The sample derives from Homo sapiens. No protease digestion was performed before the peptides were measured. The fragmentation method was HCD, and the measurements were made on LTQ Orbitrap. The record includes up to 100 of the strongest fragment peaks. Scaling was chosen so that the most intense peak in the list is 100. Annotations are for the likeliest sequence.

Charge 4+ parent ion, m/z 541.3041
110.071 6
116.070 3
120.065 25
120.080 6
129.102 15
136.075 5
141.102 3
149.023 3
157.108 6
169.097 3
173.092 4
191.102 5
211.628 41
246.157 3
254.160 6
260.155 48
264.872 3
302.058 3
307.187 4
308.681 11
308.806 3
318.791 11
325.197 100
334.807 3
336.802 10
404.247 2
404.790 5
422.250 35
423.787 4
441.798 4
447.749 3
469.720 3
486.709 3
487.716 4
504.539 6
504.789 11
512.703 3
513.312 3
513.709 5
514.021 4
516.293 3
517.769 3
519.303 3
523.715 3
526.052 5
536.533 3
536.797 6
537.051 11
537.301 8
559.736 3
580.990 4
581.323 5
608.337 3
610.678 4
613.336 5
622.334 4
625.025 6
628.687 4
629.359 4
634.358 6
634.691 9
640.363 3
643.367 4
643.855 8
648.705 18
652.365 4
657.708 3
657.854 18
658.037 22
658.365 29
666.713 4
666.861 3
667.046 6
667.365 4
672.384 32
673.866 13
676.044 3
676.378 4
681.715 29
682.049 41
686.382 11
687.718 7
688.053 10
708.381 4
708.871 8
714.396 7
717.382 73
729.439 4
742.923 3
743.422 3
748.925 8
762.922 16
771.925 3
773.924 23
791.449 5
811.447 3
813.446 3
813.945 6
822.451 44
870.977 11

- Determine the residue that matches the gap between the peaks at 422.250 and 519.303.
  Taking the difference yields 97.053, in agreement with proline (P), residue mass 97.053.

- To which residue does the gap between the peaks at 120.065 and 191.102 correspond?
  gap=71.037; residue=alanine (A); residue mass=71.037

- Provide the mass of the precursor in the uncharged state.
  Multiplying (m/z − 1.00728) by 4 gives a neutral mass of 2161.187 Da.

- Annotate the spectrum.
  120.065 y1; 136.075 imm(Y); 141.102 internal-PA-CO; 169.097 internal-PA; 173.092 y2-H2O; 191.102 y2; 211.628 b4++; 254.160 b2; 260.155 b5++; 307.187 b3-H2O; 308.681 b6++; 325.197 b3; 422.250 b4; 519.303 b5; 536.797 prec-H2O++++; 537.051 prec-NH3++++; 537.301 prec-NH3++++ isotope; 580.990 y18+++; 581.323 y18+++ isotope; 608.337 y12-NH3++; 610.678 b18+++; 613.336 y19+++; 629.359 y7; 634.358 b19+++; 634.691 b19+++ isotope; 658.037 b20+++; 658.365 b20+++ isotope; 673.866 y14++; 681.715 b21+++; 682.049 b21+++ isotope; 708.381 y15-H2O++; 708.871 y15-NH3++; 717.382 y15++; 729.439 b7; 773.924 y16++; 813.446 y17-H2O++; 813.945 y17-NH3++; 822.451 y17++; 870.977 y18++

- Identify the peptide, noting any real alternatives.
  RPAPPPISGGGYRARPAKAAAT (confidence 0.99)

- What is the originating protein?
  Fibrinogen beta chain (FGB, P02675), residues 60 to 81.

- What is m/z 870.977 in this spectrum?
  Ion: y18++. m/z: 870.977. Corresponds to the last 18 residues (PPISGGGYRARPAKAAAT), charge 2+.

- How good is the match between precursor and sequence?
  The calculated m/z equals 541.3040; accordingly, the error equals +0.2 ppm.

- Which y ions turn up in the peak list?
  y1, y2, y7, y14, y15, y16, y17, y18 and y19.